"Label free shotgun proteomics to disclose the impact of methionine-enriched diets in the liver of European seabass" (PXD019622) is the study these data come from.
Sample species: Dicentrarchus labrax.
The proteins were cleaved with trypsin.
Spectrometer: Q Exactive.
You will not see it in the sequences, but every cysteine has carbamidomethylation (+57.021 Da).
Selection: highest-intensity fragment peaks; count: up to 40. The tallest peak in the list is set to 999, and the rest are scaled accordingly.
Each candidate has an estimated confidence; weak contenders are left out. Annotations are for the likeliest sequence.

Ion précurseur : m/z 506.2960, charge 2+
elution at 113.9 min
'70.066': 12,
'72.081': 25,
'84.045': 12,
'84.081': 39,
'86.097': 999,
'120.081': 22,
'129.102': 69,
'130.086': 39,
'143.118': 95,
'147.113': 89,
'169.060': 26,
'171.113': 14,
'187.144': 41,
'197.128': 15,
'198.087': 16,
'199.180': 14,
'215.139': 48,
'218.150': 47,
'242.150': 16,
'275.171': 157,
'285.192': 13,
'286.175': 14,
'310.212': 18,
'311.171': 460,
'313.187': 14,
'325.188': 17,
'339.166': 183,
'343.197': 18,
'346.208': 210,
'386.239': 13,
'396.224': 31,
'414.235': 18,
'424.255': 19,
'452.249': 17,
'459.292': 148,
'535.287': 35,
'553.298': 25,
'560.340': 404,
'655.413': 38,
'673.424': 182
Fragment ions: y1 = 147.113 | y2 = 218.150 | y3 = 275.171 | y4 = 346.208 | y5 = 459.292 | y6 = 560.340 | y7 = 673.424 | b2 = 169.060 | b4 = 339.166 | b5 = 452.249 | b6 = 553.298 | y1-H2O = 129.102 | y1-NH3 = 130.086 | y7-H2O = 655.413 | b6-H2O = 535.287 | a1 = 84.045 | a3 = 198.087 | a4 = 311.171 | a5 = 424.255 | GL-CO internal = 143.118 | GL internal = 171.113 | LT-CO internal = 187.144 | LT-H2O internal = 197.128 | LT internal = 215.139 | LAG internal = 242.150 | TLA internal = 286.175 | LAGA internal = 313.187 | TLAG internal = 343.197 | immonium K-NH3 = 84.081 | immonium L/I = 86.097
Call: (pyro)-QGGLLTLAGAK, 0.99
Mass error: +1.4 ppm | Bond coverage: 8 of 10 | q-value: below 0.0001 | Protein match: Dihydropteridine reductase (A0A8C4FEM5) | Species: Dicentrarchus labrax | Measured neutral mass: 1010.577 Da | Order taken from the database: Q1-G2, G3-L4